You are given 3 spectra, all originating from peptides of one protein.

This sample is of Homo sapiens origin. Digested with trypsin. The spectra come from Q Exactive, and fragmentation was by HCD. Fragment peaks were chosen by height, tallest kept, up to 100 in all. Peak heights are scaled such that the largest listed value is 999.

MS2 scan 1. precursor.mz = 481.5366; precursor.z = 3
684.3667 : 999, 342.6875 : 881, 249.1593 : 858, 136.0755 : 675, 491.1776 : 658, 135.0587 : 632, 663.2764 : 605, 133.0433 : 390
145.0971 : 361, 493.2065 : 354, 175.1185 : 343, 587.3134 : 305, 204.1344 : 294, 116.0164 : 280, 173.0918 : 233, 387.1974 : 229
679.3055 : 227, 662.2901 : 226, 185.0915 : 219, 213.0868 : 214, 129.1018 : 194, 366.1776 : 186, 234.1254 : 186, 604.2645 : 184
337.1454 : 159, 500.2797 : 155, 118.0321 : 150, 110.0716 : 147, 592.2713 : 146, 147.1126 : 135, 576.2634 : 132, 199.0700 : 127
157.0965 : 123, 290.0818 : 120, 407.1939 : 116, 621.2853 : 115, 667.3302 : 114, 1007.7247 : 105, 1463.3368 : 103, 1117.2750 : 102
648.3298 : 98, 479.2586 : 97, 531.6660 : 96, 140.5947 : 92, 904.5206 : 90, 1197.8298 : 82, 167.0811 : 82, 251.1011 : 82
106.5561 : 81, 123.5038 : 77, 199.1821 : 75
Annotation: {"147.1126": "y1 +K", "204.1344": "y2 +G", "493.2065": "y4 +C(+57.02)E", "592.2713": "y5 +V", "679.3055": "y6 +S", "213.0868": "b2 +PD", "491.1776": "b4 +YD", "604.2645": "b5 +L", "129.1018": "y1-H2O", "185.0915": "a2", "576.2634": "a5", "133.0433": "Imm-C(cam)", "136.0755": "Imm-Y"}
Possible identities:
  PDYDLC(+57.02)SVC(+57.02)EGK (confidence 99%)

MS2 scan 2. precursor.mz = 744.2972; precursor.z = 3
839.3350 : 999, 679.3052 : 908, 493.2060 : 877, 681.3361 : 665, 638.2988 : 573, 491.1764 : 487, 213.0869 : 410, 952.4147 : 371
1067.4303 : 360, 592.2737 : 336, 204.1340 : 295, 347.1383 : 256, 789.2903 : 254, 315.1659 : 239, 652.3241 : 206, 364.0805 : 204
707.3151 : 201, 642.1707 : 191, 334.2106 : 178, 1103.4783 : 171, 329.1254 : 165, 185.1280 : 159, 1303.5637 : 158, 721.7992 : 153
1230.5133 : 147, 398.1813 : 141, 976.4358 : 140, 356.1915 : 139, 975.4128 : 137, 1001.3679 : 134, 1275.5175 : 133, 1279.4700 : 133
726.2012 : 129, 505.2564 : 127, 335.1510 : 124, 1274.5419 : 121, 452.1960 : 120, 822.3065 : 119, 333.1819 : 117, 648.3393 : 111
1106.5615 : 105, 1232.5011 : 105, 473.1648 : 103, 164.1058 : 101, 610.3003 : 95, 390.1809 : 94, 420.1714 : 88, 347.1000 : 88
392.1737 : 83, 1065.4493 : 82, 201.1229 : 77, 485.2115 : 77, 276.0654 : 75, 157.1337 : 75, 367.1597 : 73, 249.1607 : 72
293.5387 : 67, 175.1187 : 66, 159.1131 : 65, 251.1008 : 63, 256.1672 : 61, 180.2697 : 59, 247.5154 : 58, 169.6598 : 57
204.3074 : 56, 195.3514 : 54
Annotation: {"204.1340": "y2 +GK", "493.2060": "y4 +C(+57.02)E", "592.2737": "y5 +V", "679.3052": "y6 +S", "839.3350": "y7 +C(+57.02)", "420.1714": "y7^2+", "952.4147": "y8 +L", "1230.5133": "y10 +YD", "721.7992": "y12^2+ +PD", "452.1960": "b3 +YKC(+57.02)", "638.2988": "b5 +SV", "789.2903": "b6 +C(+47.98)", "1001.3679": "b8 +PD", "1279.4700": "b10 +YD", "315.1659": "y3-H2O", "822.3065": "y7-NH3", "610.3003": "a5", "213.0869": "internal PD", "329.1254": "internal C(+57.02)SV-H2O", "347.1000": "internal C(+57.02)EG", "347.1383": "internal C(+57.02)SV", "364.0805": "internal C(+47.98)PD", "491.1764": "internal PDYD"}
Possible identities:
  YKC(+57.02)SVC(+47.98)PDYDLC(+57.02)SVC(+57.02)EGK (confidence 90%)

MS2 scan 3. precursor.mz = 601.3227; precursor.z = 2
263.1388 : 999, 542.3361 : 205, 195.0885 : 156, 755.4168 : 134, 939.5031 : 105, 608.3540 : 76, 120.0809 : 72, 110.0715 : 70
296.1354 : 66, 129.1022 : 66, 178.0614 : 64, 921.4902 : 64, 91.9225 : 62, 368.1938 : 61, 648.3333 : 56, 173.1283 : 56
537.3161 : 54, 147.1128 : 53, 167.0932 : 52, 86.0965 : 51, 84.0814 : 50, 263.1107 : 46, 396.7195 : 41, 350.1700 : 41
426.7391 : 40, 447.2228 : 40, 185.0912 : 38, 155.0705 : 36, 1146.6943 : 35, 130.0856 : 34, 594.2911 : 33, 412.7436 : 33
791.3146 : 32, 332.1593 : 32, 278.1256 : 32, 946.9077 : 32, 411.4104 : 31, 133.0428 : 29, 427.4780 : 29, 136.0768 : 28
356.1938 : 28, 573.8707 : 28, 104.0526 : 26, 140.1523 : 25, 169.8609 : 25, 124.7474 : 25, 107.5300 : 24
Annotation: {"263.1388": "y2 +PF", "350.1700": "y3 +S", "447.2228": "y4 +P", "594.2911": "y5 +F", "195.0885": "b2 +GH", "296.1354": "b3 +T", "537.3161": "b5 +KL", "608.3540": "b6 +A", "755.4168": "b7 +F", "426.7391": "b8^2+ +P", "939.5031": "b9 +S", "332.1593": "y3-H2O", "278.1256": "b3-H2O", "921.4902": "b9-H2O", "167.0932": "a2", "185.0912": "internal PS", "84.0814": "Imm-K-NH3", "86.0965": "Imm-L/I", "110.0715": "Imm-H", "120.0809": "Imm-F"}
Possible identities:
  GHTKLAFPSPF (confidence 99%)

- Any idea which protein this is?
  Sequestosome-1 (SQSTM1, Q13501).

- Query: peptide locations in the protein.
  YKCSVCPDYDLCSVCEGK (140-157), PDYDLCSVCEGK (146-157), GHTKLAFPSPF (162-172).

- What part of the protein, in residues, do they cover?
  29 of 440 residues covered (7%).